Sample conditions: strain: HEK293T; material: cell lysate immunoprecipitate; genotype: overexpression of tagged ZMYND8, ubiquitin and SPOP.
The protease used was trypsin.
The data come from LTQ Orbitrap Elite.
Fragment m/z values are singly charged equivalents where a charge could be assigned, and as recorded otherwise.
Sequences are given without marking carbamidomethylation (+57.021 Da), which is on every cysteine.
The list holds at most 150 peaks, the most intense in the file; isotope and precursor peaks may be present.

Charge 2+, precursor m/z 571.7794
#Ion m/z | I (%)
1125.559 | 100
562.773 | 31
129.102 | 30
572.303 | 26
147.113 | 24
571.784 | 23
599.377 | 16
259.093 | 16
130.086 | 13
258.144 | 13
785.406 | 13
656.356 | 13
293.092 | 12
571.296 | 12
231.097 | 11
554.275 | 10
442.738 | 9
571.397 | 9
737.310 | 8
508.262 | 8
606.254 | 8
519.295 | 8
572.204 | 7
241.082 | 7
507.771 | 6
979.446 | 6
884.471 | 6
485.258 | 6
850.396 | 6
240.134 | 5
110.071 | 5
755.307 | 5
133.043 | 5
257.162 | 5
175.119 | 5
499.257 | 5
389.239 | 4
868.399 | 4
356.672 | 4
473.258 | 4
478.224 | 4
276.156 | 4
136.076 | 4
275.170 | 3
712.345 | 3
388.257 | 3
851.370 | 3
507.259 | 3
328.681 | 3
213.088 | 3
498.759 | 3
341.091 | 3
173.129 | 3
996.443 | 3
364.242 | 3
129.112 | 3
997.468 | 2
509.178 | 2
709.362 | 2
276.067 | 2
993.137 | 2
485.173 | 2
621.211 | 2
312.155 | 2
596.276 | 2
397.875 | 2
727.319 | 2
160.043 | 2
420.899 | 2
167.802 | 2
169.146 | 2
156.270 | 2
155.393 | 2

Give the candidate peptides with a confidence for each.
EEVEHMIQK
ID confidence: high

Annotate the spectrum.
H immonium 110.071
y1-H2O 129.102
y1-NH3 130.086
y1 147.113
a2 231.097
b2-H2O 241.082
y2-H2O 257.162
y2-NH3 258.144
b2 259.093
y2 275.170
y5++ 328.681
y3 388.257
y7++ 442.738
y8++ 507.259
y4 519.295
p-H2O++ 562.773
p++ 571.784
b5-H2O 606.254
y5 656.356
b6 755.307
y6 785.406
b7 868.399
y7 884.471
b8 996.443

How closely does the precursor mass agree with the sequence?
From the calculated m/z, 571.7792, an error of +0.4 ppm follows.